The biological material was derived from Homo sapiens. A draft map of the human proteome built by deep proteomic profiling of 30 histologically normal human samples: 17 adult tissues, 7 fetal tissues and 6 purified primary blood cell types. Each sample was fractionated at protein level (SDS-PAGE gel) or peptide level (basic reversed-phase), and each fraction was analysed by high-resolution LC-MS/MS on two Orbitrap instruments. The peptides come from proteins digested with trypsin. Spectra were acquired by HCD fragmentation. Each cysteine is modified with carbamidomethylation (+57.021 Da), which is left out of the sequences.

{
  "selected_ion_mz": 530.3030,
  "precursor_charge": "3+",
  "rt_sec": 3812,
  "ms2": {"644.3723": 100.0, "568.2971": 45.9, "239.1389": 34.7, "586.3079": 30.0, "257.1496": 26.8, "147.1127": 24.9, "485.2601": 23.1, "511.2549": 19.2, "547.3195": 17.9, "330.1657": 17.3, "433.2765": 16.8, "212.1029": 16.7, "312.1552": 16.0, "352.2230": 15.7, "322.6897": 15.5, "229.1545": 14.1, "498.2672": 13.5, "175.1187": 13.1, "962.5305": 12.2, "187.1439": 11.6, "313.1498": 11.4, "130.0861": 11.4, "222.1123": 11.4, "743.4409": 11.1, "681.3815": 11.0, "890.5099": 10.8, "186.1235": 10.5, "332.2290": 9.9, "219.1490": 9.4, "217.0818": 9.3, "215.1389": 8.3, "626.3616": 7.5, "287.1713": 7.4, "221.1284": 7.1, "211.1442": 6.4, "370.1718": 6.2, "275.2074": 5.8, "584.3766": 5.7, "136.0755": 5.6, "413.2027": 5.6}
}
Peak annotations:
y1	147.1127
y2	275.2074
y3	332.2290
y4	433.2765
y5	547.3195
y6	644.3723
y6(2+)	322.6897
y7	743.4409
y8	890.5099
b2	257.1496
b4	485.2601
b5	586.3079
y1-NH3	130.0861
y6-H2O	626.3616
b2-H2O	239.1389
b3-H2O	352.2230
b5-H2O	568.2971
b6-H2O	681.3815
a2	229.1545
int(GK)	186.1235
int(TL-CO)	187.1439
int(PN)	212.1029
int(TL)	215.1389
int(DT)	217.0818
int(TGK)	287.1713
int(TLD-H2O)	312.1552
int(PNT)	313.1498
int(TLD)	330.1657
int(PNTG)	370.1718
int(PNTGK)	498.2672
Top candidate: (ac)-LTLDTIFVPNTGKK, 0.99
Modifications: acetylation on the N-terminus
Theoretical neutral mass: 1587.8872 Da
Mass error: -0.0 ppm
Share of listed intensity explained: 85%
Bond coverage: 11 of 13
From protein: Non-selective voltage-gated ion channel VDAC3 (VDAC3, Q9Y277)
Organism: Homo sapiens
Order not fixed by the main ion series: L1-T2, L3-D4